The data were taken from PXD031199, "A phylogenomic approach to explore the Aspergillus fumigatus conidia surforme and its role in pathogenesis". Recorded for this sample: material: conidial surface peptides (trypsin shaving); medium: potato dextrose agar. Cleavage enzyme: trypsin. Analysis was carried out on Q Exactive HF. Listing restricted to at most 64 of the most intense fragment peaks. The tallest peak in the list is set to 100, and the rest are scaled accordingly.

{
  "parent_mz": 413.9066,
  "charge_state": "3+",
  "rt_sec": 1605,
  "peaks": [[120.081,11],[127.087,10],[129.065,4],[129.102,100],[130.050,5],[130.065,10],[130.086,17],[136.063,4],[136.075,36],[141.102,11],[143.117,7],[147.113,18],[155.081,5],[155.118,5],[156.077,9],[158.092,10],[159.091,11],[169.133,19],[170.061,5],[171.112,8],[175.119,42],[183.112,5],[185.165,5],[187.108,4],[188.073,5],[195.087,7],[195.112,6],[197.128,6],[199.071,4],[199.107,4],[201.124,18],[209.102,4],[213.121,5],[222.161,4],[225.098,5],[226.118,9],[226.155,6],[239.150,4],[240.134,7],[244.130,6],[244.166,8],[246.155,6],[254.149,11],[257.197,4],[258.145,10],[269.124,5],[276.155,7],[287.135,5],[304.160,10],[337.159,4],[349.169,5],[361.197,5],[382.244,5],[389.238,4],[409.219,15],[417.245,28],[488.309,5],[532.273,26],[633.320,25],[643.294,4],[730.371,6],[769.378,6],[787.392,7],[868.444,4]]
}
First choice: KKPVGPTDIER
Probability correct: 0.99
Mods: none | Formula: C54H94N16O17 | Calculated monoisotopic mass: 1238.6983 Da | Mass error: -0.3 ppm | Intensity explained: 51% | Backbone bonds with an ion: 8 of 10 | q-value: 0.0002 | Neutral mass: 1238.698 Da | Order not fixed by the main ion series: P3-V4
Fragment ions:
127.087: GP-CO internal
129.102: b2^2
155.081: GP internal
158.092: y1-NH3
169.133: PV-CO internal
171.112: PT-CO internal
175.119: y1
197.128: PV internal
199.107: PT internal
226.155: KP internal
254.149: PVG internal
257.197: b2
287.135: y2-NH3
304.160: y2
382.244: KPVG internal
417.245: y3
532.273: y4
633.320: y5
730.371: y6
769.378: y7-H2O
787.392: y7
868.444: y8-H2O